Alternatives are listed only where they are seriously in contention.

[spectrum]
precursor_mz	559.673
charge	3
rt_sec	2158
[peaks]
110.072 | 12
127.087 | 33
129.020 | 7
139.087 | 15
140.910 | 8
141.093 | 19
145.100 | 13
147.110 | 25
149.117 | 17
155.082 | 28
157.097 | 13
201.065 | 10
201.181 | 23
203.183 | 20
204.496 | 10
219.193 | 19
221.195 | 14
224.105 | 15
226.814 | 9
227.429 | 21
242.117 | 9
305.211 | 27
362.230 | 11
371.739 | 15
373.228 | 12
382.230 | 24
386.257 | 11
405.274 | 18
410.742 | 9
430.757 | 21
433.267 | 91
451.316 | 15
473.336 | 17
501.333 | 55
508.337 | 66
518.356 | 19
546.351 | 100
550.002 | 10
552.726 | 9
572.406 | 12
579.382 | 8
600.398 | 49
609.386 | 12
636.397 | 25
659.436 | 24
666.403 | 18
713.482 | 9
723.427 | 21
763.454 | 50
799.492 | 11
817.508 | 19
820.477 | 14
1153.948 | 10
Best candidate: [iTRAQ8plex]-GAILTGPPGTGK[iTRAQ8plex], 80%; [iTRAQ8plex]-GALLTGPPGTGK[iTRAQ8plex], 20%
Ion assignments for the first candidate:
127.087	int GP-CO
155.082	int GP
305.211	intact tag
362.230	b1
373.228	y5-H2O++
382.230	y5++
405.274	a2
430.757	y6++
433.267	b2
451.316	y1
508.337	y2
518.356	a3
546.351	b3
609.386	y3
659.436	b4
666.403	y4
763.454	y5
799.492	b6-H2O
817.508	b6

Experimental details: The analysed material came from Capra hircus. The sample: strain: Anhui white goat; material: ovary; itraq mix: prepubertal and pubertal ovaries. Protease: trypsin. Data acquired on Q Exactive HF.